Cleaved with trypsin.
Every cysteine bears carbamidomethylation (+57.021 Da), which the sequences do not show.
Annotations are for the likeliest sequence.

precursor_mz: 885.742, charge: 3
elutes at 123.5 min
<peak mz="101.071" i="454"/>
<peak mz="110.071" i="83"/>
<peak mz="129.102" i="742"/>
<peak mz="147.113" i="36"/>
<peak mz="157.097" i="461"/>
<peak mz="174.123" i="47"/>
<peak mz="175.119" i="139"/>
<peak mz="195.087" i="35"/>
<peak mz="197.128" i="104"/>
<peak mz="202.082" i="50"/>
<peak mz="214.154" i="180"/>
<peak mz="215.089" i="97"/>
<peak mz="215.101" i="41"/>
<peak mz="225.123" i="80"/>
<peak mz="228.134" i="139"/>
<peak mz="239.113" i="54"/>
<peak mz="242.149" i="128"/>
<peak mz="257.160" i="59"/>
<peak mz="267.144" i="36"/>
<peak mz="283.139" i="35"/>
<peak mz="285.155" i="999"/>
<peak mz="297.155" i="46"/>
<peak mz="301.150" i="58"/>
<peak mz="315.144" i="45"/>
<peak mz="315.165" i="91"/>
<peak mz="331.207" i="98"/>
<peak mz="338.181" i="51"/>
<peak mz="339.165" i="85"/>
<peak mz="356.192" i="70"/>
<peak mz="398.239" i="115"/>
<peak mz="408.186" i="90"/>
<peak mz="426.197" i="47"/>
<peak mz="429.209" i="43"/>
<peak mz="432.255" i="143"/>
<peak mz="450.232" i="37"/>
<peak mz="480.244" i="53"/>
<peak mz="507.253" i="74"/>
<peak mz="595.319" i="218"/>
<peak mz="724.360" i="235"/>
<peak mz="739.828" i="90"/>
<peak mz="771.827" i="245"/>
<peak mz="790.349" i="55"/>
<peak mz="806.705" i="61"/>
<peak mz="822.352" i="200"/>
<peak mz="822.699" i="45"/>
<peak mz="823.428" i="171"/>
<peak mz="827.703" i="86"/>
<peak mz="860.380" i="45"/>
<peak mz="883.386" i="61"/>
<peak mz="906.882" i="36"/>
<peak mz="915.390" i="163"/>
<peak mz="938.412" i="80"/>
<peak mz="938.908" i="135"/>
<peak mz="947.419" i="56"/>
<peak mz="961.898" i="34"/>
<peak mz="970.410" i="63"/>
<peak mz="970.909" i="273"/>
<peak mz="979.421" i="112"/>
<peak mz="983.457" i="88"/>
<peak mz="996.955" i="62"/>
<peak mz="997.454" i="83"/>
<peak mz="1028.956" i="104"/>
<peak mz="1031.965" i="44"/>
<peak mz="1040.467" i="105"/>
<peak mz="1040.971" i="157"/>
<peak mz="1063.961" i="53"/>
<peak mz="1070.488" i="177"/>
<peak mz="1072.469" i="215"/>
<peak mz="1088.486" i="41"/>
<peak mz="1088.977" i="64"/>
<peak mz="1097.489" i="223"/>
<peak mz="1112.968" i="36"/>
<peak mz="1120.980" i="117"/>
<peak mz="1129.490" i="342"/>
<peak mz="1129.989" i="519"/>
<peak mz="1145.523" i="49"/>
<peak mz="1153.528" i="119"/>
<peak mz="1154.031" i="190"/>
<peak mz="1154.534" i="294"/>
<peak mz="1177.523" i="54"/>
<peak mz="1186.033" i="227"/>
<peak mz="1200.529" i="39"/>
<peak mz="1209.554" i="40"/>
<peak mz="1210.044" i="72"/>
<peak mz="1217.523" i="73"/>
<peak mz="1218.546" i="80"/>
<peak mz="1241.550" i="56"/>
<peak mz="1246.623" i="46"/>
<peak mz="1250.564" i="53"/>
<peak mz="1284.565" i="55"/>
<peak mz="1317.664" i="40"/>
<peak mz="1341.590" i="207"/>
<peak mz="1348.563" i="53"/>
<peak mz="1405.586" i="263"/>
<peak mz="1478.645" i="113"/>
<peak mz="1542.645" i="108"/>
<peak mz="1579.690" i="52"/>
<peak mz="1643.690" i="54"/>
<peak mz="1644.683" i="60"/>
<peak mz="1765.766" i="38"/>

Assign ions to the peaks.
{"y1 +R": 175.119, "y3 +GV": 331.207, "y4 +T": 432.255, "y5 +Y": 595.319, "y6 +E": 724.360, "y7 +V": 823.428, "y8 +C": 983.457, "y9 +S": 1070.488, "y10 +M(ox)": 1217.523, "y11 +M": 1348.563, "y12 +G": 1405.586, "y13 +H": 1542.645, "y13(2+)": 771.827, "y14 +T": 1643.690, "y14(2+)": 822.352, "y15(2+) +W": 915.390, "y16(2+) +Q": 979.421, "y17(2+) +V": 1028.956, "y18(2+) +S": 1072.469, "y19(2+) +N": 1129.490, "y20(2+) +L": 1186.033, "b2 +GV": 157.097, "b3 +Q": 285.155, "b4 +L": 398.239, "y10-CH4SO": 1153.528, "y11-CH4SO": 1284.565, "y12-CH4SO": 1341.590, "y13-CH4SO": 1478.645, "y13-CH4SO(2+)": 739.828, "y14-CH4SO": 1579.690, "y14-CH4SO(2+)": 790.349, "y15-CH4SO": 1765.766, "y15-CH4SO(2+)": 883.386, "y15-NH3(2+)": 906.882, "y16-CH4SO(2+)": 947.419, "y16-H2O(2+)": 970.410, "y16-NH3(2+)": 970.909, "y17-CH4SO(2+)": 996.955, "y18-CH4SO(2+)": 1040.467, "y18-NH3(2+)": 1063.961, "y19-CH4SO(2+)": 1097.489, "y19-NH3(2+)": 1120.980, "y20-CH4SO(2+)": 1154.031, "y20-NH3(2+)": 1177.523, "y21-NH3(2+)": 1241.550, "b3-H2O": 267.144, "a2": 129.102, "a3": 257.160, "internal-HG": 195.087, "internal-NS": 202.082, "internal-QL-CO": 214.154, "internal-VQ": 228.134, "internal-TH": 239.113, "internal-QL": 242.149, "internal-NSV-H2O": 283.139, "internal-LNS-H2O": 297.155, "internal-NSV": 301.150, "internal-QW": 315.144, "internal-LNS": 315.165, "internal-QLN": 356.192, "internal-NSVQ": 429.209, "imm. Q": 101.071, "imm. H": 110.071, "y17-CH4SO(2+) iso1": 997.454, "y18-CH4SO(2+) iso1": 1040.971, "y19(2+) iso1": 1129.989, "y20-CH4SO(2+) iso1": 1154.534, "y14 iso1": 1644.683}

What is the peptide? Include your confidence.
GVQLNSVQWTHGMM(ox)SCVEYTGVR (prob. 0.95)

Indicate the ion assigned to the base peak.
m/z 285.155 represents b3, namely the first 3 residues (GVQ), charge 1+.